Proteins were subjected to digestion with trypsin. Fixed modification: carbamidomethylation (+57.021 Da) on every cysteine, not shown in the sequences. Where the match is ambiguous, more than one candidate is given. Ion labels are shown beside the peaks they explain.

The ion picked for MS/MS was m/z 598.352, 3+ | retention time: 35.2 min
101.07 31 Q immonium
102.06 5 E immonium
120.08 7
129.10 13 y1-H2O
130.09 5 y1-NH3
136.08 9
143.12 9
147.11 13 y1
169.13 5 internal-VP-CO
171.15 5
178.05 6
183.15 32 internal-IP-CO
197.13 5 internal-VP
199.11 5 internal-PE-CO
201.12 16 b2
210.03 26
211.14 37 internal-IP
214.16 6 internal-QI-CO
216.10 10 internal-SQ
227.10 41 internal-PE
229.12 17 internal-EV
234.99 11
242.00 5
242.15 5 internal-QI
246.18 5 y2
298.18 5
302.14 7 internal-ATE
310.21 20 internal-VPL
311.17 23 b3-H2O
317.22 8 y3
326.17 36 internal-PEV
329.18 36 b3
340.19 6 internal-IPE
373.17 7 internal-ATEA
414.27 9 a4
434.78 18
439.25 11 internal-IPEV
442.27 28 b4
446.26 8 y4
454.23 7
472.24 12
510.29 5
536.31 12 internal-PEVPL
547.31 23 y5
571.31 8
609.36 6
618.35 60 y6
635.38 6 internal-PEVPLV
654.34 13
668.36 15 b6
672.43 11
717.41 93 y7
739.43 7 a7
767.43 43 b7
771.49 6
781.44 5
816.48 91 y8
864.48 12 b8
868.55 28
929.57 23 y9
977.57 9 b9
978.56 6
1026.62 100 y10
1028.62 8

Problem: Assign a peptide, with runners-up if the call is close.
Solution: ISQIPEVPLVVATEAVK (0.99)

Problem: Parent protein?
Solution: Ribosomal protein L4/L1 family (ACA1_288360, L8HIT8), residues 128 to 144.

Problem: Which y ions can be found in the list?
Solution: y1, y2, y3, y4, y5, y6, y7, y8, y9 and y10.

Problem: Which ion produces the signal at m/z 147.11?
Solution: The identity of the m/z 147.11 peak is y1: the last residue (K), charge 1+.

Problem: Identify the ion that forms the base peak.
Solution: m/z 1026.62 is assigned as y10, that is, the last 10 residues (PLVVATEAVK), charge 1+.